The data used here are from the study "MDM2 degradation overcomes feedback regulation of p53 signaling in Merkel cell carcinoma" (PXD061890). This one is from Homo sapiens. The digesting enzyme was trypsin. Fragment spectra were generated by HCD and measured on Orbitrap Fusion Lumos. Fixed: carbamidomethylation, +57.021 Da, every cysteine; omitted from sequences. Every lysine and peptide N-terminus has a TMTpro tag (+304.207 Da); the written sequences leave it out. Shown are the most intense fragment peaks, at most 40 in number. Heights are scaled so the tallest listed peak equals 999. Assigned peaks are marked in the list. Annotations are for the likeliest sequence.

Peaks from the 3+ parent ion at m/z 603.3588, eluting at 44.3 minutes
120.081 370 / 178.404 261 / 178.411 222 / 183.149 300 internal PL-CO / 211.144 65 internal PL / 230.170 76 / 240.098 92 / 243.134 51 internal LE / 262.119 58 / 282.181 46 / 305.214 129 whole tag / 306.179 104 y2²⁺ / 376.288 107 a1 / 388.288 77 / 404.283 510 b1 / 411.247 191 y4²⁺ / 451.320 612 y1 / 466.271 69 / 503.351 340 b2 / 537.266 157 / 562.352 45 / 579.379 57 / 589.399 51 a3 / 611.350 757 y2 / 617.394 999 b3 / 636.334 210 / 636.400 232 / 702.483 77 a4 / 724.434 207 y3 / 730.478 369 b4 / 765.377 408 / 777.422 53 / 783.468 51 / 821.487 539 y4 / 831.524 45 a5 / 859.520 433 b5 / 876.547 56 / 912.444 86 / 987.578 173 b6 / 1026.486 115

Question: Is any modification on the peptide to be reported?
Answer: None.

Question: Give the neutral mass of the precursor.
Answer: 1807.055 Da, the result of (m/z minus 1.00728) times 3.

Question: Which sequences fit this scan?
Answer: VVNLEQPLCK, probability 99%

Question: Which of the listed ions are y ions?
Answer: y1, y2, y3 and y4.